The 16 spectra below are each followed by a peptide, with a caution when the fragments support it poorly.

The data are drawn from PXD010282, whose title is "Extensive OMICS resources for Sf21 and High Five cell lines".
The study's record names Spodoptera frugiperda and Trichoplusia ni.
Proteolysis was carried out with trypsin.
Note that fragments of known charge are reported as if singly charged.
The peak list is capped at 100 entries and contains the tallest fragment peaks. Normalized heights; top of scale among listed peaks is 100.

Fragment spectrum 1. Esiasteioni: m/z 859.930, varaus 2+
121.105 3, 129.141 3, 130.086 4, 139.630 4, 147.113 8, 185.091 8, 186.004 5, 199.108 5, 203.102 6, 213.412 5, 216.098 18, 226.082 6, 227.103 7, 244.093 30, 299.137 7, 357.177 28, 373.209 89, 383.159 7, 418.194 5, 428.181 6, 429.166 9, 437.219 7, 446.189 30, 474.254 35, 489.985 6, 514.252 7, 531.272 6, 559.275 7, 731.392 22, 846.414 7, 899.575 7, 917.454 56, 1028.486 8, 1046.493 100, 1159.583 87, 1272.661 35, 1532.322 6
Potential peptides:
* TTNELLEAN[+0.9840]GSLTPEK picked at isotope +1, 90%
PTMs: deamidation on N9
Calculated mass: 1716.8418 Da
Bonds covered: 10 of 15
Observed mass: 1717.845 Da (M+1 peak)
Residues whose order the peaks leave open: N3-E4, G10-L12, P14-E15
Labelled peaks:
130.09 y1-NH3+
147.11 y1+
185.09 b2-H2O+
199.11 TP internal
203.10 b2+
216.10 TN internal
226.08 NE-H2O internal
227.10 PE internal
244.09 NE internal
299.14 b3-H2O+
357.18 NEL internal
373.21 y3+
418.19 a4+
428.18 b4-H2O+
429.17 b4-NH3+
446.19 b4+
474.25 y4+
531.27 a5+
559.28 b5+
731.39 y7+
846.41 y8+
917.45 y9+
1028.49 y10-H2O+
1046.49 y10+
1159.58 y11+
1272.66 y12+

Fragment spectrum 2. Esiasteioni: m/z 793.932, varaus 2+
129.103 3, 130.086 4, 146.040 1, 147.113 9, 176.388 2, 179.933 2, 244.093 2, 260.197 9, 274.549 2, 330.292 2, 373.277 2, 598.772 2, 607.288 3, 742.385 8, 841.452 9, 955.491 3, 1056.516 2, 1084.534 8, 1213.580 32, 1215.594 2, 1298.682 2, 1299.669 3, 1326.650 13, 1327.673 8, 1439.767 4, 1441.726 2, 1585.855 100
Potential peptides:
* DRQITQVNEELIK picked at isotope +1, 98%
PTMs: none
Calculated mass: 1584.8471 Da
Bonds covered: 7 of 12
Observed mass: 1585.849 Da (M+1 peak)
Residues whose order the peaks leave open: D1-Q6
Labelled peaks:
129.10 y1-H2O+
130.09 y1-NH3+
147.11 y1+
244.09 NE internal
260.20 y2+
373.28 y3+
598.77 b10-NH3++
607.29 b10++
742.39 b6+
841.45 b7+
955.49 b8+
1084.53 b9+
1213.58 b10+
1326.65 b11+
1439.77 b12+
1585.86 p+

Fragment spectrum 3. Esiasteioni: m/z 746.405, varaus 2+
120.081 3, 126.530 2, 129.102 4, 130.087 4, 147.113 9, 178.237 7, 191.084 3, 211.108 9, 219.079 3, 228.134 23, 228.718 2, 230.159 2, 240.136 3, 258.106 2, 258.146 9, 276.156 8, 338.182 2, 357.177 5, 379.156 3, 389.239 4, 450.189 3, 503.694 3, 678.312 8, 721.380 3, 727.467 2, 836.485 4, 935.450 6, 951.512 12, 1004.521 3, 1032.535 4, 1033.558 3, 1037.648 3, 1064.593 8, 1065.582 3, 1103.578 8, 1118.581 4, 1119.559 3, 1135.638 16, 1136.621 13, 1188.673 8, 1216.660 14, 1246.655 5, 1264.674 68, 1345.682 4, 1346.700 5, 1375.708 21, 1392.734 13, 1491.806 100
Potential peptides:
* VQEAIDQLLALEK plus a sodium ion in place of a proton (+21.982 Da), site not determined, 90%
Observed mass: 1490.795 Da
Labelled peaks:
129.10 y1-H2O+
130.09 y1-NH3+
147.11 y1+
211.11 b2-NH3+
228.13 b2+
258.15 y2-H2O+
276.16 y2+
357.18 b3+
379.16 ID[+21.9819]Q internal
389.24 y3+
678.31 b6+
951.51 y8+
1032.54 b9+
1064.59 y9+
1103.58 b10+
1135.64 y10+
1216.66 b11+
1246.66 y11-H2O+
1264.67 y11+
1345.68 b12+
1375.71 y12-NH3+
1392.73 y12+
1491.81 p+

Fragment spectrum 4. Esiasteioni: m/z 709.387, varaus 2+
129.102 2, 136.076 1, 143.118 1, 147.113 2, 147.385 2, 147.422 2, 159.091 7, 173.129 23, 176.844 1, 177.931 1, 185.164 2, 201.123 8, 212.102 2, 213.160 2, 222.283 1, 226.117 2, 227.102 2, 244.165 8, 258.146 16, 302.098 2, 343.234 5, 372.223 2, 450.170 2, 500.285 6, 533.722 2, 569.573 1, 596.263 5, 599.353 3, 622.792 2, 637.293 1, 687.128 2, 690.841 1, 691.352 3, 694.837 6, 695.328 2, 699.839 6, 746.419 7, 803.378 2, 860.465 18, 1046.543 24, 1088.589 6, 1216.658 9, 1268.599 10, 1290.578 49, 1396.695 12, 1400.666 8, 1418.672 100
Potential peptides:
* TVGLWNFVQQPK picked at isotope +1, 99%
PTMs: none
Calculated mass: 1415.7561 Da
Bonds covered: 10 of 11
Observed mass: 1416.759 Da (M+1 peak)
Residues whose order the peaks leave open: T1-V2
Labelled peaks:
129.10 y1-H2O+
147.11 y1+
159.09 imm W
173.13 a2+
201.12 b2+
244.17 y2+
258.15 b3+
372.22 y3+
500.29 y4+
599.35 y5+
746.42 y6+
860.47 y7+
1046.54 y8+
1216.66 y10+

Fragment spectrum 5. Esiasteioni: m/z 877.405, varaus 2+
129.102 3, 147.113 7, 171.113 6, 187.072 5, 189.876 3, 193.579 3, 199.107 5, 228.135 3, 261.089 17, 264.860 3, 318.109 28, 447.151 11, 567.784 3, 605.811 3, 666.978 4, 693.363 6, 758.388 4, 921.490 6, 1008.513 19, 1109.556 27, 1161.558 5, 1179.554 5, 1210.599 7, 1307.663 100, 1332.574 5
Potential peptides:
* YN[-17.0265]GEPTTSLDRDFQK, 75%
Observed mass: 1752.795 Da
Labelled peaks:
129.10 y1-H2O+
147.11 y1+
171.11 PT-CO internal
187.07 GE internal
199.11 PT internal
261.09 b2+
318.11 b3+
447.15 b4+
605.81 y10++
693.36 y5+
921.49 y7+
1008.51 y8+
1109.56 y9+
1210.60 y10+
1307.66 y11+
1332.57 b12+

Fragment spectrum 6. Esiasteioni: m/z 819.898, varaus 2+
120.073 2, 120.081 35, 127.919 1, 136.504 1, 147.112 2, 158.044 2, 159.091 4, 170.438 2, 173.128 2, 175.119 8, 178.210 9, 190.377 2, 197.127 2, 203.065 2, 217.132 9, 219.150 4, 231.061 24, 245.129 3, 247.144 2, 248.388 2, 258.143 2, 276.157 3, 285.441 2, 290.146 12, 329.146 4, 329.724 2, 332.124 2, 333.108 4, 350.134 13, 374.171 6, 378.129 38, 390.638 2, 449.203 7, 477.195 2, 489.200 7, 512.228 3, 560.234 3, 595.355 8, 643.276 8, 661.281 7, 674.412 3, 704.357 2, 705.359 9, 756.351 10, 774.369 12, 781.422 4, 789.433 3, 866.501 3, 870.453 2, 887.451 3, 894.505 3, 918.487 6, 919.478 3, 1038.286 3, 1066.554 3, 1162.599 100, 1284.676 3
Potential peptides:
* N[+0.9840]DFVPFEDATLIEK, 98%
PTMs: deamidation on N1
Calculated mass: 1637.7825 Da
Bonds covered: 8 of 13
Observed mass: 1637.781 Da
Residues whose order the peaks leave open: N1-D2, P5-F6, A9-I12
Labelled peaks:
120.08 imm F
147.11 y1+
197.13 VP internal
203.07 a2+
217.13 PF-CO internal
219.15 FV-CO internal
231.06 b2+
245.13 PF internal
247.14 FV internal
258.14 y2-H2O+
276.16 y2+
350.13 a3+
374.17 PFE internal
378.13 b3+
449.20 a4+
477.20 b4+
489.20 PFED internal
560.23 PFEDA internal
661.28 PFEDAT internal
674.41 y6+
789.43 y7+
918.49 y8+
1162.60 y10+

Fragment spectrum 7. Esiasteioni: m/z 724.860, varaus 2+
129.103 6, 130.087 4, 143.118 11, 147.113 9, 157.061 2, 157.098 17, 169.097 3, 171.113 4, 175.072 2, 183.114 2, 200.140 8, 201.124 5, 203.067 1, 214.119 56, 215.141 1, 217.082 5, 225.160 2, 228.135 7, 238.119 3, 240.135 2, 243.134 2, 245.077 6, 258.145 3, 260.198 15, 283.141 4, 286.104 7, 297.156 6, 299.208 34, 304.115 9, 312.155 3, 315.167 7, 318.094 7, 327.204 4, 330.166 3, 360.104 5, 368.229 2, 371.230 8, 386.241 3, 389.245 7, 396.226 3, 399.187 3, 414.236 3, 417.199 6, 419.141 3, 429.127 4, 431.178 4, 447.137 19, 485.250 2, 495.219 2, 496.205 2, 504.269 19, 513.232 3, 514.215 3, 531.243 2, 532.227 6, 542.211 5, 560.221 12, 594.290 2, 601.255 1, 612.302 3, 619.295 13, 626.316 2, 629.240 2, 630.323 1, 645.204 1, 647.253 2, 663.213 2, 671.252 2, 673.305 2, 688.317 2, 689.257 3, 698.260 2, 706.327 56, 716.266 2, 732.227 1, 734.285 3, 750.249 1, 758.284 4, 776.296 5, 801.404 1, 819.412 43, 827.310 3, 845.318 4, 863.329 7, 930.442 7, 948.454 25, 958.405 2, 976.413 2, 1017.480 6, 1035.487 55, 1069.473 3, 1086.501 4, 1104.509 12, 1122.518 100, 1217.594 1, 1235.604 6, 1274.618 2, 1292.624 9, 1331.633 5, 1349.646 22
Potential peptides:
* VGGLSSEISDDEIK, 99%
PTMs: none
Calculated mass: 1447.7042 Da
Bonds covered: 13 of 13
Observed mass: 1447.705 Da
Termini: one end was not made by the enzyme
Residues whose order the peaks leave open: none
Labelled peaks:
129.10 a2+
130.09 y1-NH3+
143.12 GL-CO internal
147.11 y1+
157.06 SS-H2O internal
157.10 b2+
171.11 GL internal
175.07 SS internal
183.11 LS-H2O internal
201.12 LS internal
203.07 SD internal
214.12 b3+
215.14 EI-CO internal
217.08 SE internal
228.14 GGL internal
240.14 GLS-H2O internal
243.13 EI internal
245.08 DE internal
258.15 GLS internal
260.20 y2+
286.10 SSE-H2O internal
299.21 a4+
304.12 SSE internal
312.16 SEI-H2O internal
315.17 GGLS internal
318.09 SDD internal
327.20 b4+
330.17 SEI internal
360.10 DDE internal
371.23 y3-H2O+
386.24 a5+
389.25 y3+
396.23 b5-H2O+
414.24 b5+
417.20 LSSE internal
431.18 ISDD internal
447.14 SDDE internal
504.27 y4+
612.30 b7-H2O+
619.30 y5+
688.32 y6-H2O+
706.33 y6+
801.40 y7-H2O+
819.41 y7+
930.44 y8-H2O+
948.45 y8+
1017.48 y9-H2O+
1035.49 y9+
1104.51 y10-H2O+
1122.52 y10+
1217.59 y11-H2O+
1235.60 y11+
1274.62 y12-H2O+
1292.62 y12+
1331.63 y13-H2O+
1349.65 y13+

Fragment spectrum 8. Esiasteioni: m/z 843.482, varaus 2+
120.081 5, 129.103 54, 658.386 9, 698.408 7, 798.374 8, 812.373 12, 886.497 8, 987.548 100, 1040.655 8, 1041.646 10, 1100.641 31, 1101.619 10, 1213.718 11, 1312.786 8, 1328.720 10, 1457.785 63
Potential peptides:
* VKEDLITEVVSTPVR picked at isotope +1, 99%
PTMs: none
Calculated mass: 1683.9407 Da
Bonds covered: 6 of 14
Observed mass: 1684.949 Da (M+1 peak)
Residues whose order the peaks leave open: V1-K2, E3-D4, E8-V9, V10-R15
Labelled peaks:
658.39 y6+
698.41 b6+
886.50 y8+
987.55 y9+
1100.64 y10+
1213.72 y11+
1457.79 y13+

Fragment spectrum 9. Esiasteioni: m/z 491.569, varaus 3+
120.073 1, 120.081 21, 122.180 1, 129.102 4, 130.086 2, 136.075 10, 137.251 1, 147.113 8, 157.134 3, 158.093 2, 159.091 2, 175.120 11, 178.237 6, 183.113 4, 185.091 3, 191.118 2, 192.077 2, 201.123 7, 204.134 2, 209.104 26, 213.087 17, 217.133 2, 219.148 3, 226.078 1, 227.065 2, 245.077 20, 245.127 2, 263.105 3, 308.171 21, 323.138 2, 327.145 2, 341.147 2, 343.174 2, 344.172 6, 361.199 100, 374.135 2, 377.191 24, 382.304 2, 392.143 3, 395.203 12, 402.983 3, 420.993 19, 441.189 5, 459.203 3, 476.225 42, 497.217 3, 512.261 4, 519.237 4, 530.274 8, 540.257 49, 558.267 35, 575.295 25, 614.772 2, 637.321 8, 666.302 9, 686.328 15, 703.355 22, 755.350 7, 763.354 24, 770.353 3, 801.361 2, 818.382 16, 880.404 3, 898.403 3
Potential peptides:
* AHVSYPDQVDWR, 99%
PTMs: none
Calculated mass: 1471.6844 Da
Bonds covered: 10 of 11
Observed mass: 1471.685 Da
Termini: one end was not made by the enzyme
Residues whose order the peaks leave open: A1-H2
Labelled peaks:
136.08 imm Y
158.09 y1-NH3+
159.09 imm W
175.12 y1+
185.09 PD-CO internal
209.10 b2+
213.09 PD internal
308.17 b3+
341.15 PDQ internal
343.17 y5-H2O++
344.17 y2-NH3+
361.20 y2+
377.19 b4-H2O+
395.20 b4+
441.19 b8-NH3++
459.20 y3-NH3+
476.23 y3+
530.27 a5+
540.26 b5-H2O+
558.27 b5+
575.30 y4+
686.33 y5-NH3+
703.36 y5+
770.35 b7+
801.36 y6-NH3+
818.38 y6+
880.40 b8-H2O+
898.40 b8+

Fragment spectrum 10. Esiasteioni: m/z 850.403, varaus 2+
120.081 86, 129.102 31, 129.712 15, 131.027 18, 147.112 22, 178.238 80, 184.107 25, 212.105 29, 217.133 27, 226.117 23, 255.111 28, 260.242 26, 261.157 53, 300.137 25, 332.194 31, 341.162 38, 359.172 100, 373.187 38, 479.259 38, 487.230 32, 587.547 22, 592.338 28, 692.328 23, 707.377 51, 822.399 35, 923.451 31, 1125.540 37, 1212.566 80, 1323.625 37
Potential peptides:
* NPFQSTTTN[+0.9840]DLFANK picked at isotope +1, 90%
PTMs: deamidation on N9
Calculated mass: 1697.7897 Da
Bonds covered: 12 of 14
Observed mass: 1698.791 Da (M+1 peak)
Residues whose order the peaks leave open: N1-P2
Labelled peaks:
120.08 imm F
129.10 y1-H2O+
147.11 y1+
184.11 a2+
212.11 b2+
261.16 y2+
332.19 y3+
341.16 b3-H2O+
359.17 b3+
373.19 PFQ internal
479.26 y4+
487.23 b4+
592.34 y5+
707.38 y6+
822.40 y7+
923.45 y8+
1125.54 y10+
1212.57 y11+
1323.63 y12-NH3+

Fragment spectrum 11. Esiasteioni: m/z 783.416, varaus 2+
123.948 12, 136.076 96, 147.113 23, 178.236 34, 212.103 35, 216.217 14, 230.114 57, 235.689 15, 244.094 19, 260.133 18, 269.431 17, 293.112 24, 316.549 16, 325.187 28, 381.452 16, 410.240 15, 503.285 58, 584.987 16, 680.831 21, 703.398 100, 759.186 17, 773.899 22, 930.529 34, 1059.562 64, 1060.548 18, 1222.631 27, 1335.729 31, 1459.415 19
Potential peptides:
* QTLYENISIVQEK picked at isotope +1, 99%
PTMs: none
Calculated mass: 1563.8144 Da
Bonds covered: 7 of 12
Observed mass: 1564.817 Da (M+1 peak)
Residues whose order the peaks leave open: Q1-T2, N6-I7, S8-I9, V10-E12
Labelled peaks:
136.08 imm Y
147.11 y1+
212.10 b2-H2O+
230.11 b2+
244.09 EN internal
293.11 YE internal
325.19 b3-H2O+
503.29 y4+
703.40 y6+
930.53 y8+
1059.56 y9+
1222.63 y10+
1335.73 y11+

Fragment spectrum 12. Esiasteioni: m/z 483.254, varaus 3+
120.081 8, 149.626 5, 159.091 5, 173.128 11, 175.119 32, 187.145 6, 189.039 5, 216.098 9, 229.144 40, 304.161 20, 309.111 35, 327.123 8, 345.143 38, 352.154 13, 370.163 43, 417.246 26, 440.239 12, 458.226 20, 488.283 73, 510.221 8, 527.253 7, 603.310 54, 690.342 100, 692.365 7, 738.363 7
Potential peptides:
* TNEIVSLSDAIER picked at isotope +1, 99%
PTMs: none
Calculated mass: 1445.7362 Da
Bonds covered: 9 of 12
Observed mass: 1446.740 Da (M+1 peak)
Residues whose order the peaks leave open: T1-N2, V5-L7
Labelled peaks:
175.12 y1+
216.10 b2+
304.16 y2+
345.14 b3+
417.25 y3+
458.23 b4+
488.28 y4+
603.31 y5+
690.34 y6+

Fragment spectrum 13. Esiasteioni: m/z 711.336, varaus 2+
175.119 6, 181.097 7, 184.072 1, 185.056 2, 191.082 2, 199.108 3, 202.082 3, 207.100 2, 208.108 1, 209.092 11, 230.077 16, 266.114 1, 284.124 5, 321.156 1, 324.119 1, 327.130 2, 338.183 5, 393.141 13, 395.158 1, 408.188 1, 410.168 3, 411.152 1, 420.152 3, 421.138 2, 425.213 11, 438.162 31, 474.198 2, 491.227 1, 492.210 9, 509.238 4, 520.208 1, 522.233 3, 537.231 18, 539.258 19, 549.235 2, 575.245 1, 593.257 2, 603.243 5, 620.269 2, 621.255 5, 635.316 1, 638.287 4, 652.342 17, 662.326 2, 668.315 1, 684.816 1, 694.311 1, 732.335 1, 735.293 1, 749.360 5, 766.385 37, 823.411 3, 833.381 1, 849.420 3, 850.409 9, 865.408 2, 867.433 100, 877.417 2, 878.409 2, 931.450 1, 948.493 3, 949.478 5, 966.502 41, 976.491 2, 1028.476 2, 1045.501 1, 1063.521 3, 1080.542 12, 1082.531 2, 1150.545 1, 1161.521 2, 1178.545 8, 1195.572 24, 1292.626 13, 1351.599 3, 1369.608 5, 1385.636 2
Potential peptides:
* EPN[+0.9840]NVTNLNSYR, 98%
PTMs: deamidation on N3
Calculated mass: 1420.6583 Da
Bonds covered: 11 of 11
Observed mass: 1420.657 Da
Residues whose order the peaks leave open: none
Labelled peaks:
175.12 y1+
184.07 NS-H2O internal
199.11 a2+
202.08 NS internal
209.09 b2-H2O+
230.08 N[+0.9840]N internal
321.16 y2-NH3+
324.12 b3-H2O+
327.13 PN[+0.9840]N internal
338.18 y2+
408.19 y3-NH3+
425.21 y3+
438.16 b4-H2O+
522.23 y4-NH3+
537.23 b5-H2O+
539.26 y4+
635.32 y5-NH3+
652.34 y5+
749.36 y6-NH3+
766.39 y6+
849.42 y7-H2O+
850.41 y7-NH3+
865.41 b8-H2O+
867.43 y7+
948.49 y8-H2O+
949.48 y8-NH3+
966.50 y8+
1063.52 y9-NH3+
1080.54 y9+
1178.55 y10-NH3+
1195.57 y10+
1292.63 y11+

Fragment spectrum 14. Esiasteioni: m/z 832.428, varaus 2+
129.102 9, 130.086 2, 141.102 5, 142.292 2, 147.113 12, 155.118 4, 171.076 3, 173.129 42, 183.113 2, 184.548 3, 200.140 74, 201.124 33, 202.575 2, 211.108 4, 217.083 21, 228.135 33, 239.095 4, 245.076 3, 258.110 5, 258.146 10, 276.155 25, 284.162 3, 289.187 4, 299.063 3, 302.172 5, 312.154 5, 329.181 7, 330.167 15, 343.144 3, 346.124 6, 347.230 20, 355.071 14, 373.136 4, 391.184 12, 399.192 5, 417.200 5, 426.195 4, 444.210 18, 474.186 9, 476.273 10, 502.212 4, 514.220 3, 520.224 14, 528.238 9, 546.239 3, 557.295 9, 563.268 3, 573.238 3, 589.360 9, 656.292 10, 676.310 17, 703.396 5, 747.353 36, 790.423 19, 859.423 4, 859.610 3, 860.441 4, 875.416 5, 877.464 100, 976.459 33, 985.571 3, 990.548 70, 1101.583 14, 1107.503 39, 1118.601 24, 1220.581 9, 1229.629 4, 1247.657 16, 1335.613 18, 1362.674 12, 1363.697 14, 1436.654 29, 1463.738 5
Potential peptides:
* SLTDEQISSNLESLK, 90%
PTMs: none
Calculated mass: 1662.8312 Da
Bonds covered: 12 of 14
Observed mass: 1662.841 Da
Residues whose order the peaks leave open: S1-L2, S13-L14
Labelled peaks:
129.10 y1-H2O+
130.09 y1-NH3+
147.11 y1+
173.13 a2+
183.11 b2-H2O+
200.14 NL-CO internal
201.12 b2+
217.08 TD internal
228.14 NL internal
245.08 DE internal
258.11 EQ internal
284.16 b3-H2O+
302.17 b3+
312.15 LTD-H2O internal
329.18 QIS internal
330.17 LTD internal
346.12 TDE internal
347.23 y3+
373.14 DEQ internal
399.19 b4-H2O+
417.20 b4+
444.21 SNLE internal
474.19 TDEQ internal
476.27 y4+
528.24 b5-H2O+
546.24 b5+
589.36 y5+
656.29 b6-H2O+
703.40 y6+
790.42 y7+
860.44 y8-NH3+
877.46 y8+
990.55 y9+
1101.58 y10-NH3+
1118.60 y10+
1229.63 y11-H2O+
1247.66 y11+
1362.67 y12+
1463.74 y13+

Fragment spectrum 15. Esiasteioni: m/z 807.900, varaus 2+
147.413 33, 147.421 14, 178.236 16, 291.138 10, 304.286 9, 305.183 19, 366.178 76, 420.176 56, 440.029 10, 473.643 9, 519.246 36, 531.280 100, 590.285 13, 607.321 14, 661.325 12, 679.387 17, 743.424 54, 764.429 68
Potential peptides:
* IDHIQLM[+15.9949]TDPETGK picked at isotope +1, 65%
Observed mass: 1613.785 Da (M+1 peak)
Labelled peaks:
305.18 y3+
366.18 b3+
531.28 y5+
590.29 b5-NH3+
607.32 b5+

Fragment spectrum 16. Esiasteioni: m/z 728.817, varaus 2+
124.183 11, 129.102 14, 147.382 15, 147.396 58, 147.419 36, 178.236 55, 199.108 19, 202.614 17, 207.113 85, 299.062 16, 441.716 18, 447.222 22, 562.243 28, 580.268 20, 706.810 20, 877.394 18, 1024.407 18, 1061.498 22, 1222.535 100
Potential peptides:
* SFPTM[+15.9949]ESVN[+0.9840]GENK, 85%
PTMs: oxidation on M5 and deamidation on N9
Calculated mass: 1455.6188 Da
Bonds covered: 5 of 12
Observed mass: 1455.619 Da
Residues whose order the peaks leave open: S1-F2, P3-T4, E6-V8, G10-K13
Labelled peaks:
129.10 y1-H2O+
199.11 PT internal
207.11 a2+
447.22 y4+
562.24 y5+
877.39 y8+
1024.41 y9+
1222.54 y11+